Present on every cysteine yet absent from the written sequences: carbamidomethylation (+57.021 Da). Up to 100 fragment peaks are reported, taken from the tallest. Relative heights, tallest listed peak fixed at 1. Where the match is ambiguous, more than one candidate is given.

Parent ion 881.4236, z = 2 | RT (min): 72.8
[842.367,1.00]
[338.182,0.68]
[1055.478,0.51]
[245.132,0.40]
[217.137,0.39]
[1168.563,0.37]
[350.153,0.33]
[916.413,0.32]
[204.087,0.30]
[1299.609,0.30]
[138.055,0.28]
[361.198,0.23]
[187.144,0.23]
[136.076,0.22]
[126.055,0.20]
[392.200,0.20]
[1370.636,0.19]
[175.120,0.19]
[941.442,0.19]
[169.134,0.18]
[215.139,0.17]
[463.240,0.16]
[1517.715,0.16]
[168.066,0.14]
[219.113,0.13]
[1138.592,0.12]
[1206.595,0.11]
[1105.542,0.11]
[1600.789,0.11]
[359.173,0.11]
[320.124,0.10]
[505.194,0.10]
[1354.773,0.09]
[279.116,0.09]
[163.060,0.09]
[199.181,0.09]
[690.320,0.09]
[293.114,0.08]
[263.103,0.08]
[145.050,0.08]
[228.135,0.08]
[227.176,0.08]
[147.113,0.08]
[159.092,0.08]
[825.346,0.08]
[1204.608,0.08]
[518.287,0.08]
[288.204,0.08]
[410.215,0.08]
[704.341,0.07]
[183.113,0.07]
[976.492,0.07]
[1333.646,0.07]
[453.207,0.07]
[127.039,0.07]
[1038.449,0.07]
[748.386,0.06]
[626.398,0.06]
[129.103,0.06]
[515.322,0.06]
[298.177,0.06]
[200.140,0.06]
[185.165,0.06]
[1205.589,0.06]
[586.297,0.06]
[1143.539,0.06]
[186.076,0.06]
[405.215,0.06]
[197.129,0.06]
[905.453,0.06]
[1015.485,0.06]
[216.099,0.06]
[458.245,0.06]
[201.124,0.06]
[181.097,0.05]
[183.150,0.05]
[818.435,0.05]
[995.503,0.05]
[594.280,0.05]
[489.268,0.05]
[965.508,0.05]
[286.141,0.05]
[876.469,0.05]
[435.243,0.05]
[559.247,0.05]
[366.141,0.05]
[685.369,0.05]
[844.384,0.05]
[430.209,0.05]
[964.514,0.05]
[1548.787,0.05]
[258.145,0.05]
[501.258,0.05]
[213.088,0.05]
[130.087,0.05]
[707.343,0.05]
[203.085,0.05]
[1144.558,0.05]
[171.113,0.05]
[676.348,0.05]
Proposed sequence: IMFAMLNVPYEDYR
Estimated confidence: 0.99
Formula: C81H120N18O22S2 | Calculated mass: 1760.8266 Da | Intensity explained: 53%
Fragment assignments:
842.367  y6
338.182  y2
1055.478  y8
245.132  b2
217.137  a2
1168.563  y9
350.153  internal-MFA
1299.609  y10
136.076  imm(Y)
392.200  b3
1370.636  y11
175.120  y1
941.442  y7
169.134  internal-VP-CO
463.240  b4
1517.715  y12
219.113  internal-FA
359.173  internal-MLN
505.194  internal-PYED
279.116  internal-MF
293.114  internal-YE
228.135  internal-LN
825.346  y6-NH3
453.207  y3
1038.449  y8-NH3
200.140  internal-LN-CO
197.129  internal-VP
458.245  internal-MLNV
594.280  b5
435.243  a4
203.085  internal-AM

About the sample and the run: Proteins were proteolysed with trypsin. Fragmentation used: HCD.